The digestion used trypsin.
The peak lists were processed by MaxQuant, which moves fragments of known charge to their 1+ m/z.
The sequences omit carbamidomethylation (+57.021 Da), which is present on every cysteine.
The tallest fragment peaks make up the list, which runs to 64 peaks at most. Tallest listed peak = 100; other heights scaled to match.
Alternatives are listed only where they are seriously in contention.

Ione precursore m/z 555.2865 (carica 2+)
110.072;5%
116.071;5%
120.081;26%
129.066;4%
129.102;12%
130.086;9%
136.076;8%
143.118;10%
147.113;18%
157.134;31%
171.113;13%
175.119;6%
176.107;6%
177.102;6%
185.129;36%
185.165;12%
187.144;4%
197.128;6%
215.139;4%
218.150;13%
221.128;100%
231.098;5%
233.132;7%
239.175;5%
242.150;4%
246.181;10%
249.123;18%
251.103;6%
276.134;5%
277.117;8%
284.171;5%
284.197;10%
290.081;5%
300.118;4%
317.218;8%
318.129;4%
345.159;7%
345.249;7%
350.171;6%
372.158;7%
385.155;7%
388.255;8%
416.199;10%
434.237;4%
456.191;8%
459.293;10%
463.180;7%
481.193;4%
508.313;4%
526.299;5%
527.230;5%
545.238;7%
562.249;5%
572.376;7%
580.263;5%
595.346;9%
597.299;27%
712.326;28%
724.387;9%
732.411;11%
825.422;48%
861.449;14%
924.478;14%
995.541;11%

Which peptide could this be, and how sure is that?
TFECLAAVAK
ID confidence: 0.99

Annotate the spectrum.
[(147.113, "y1"), (218.150, "y2"), (317.218, "y3"), (388.255, "y4"), (459.293, "y5"), (572.376, "y6"), (732.411, "y7"), (861.449, "y8"), (249.123, "b2"), (129.102, "y1-H2O"), (130.086, "y1-NH3"), (221.128, "a2"), (350.171, "a3"), (242.150, "internal-AAV"), (345.159, "internal-CLA"), (416.199, "internal-CLAA"), (120.081, "imm(F)")]

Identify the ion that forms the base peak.
The peak at m/z 221.128 is a2: the first 2 residues (TF), charge 1+, minus CO.

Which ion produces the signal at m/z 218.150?
m/z: 218.150 | Ion: y2 | Description: the last 2 residues (AK), charge 1+

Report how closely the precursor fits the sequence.
From the calculated m/z, 555.2866, an error of -0.2 ppm follows.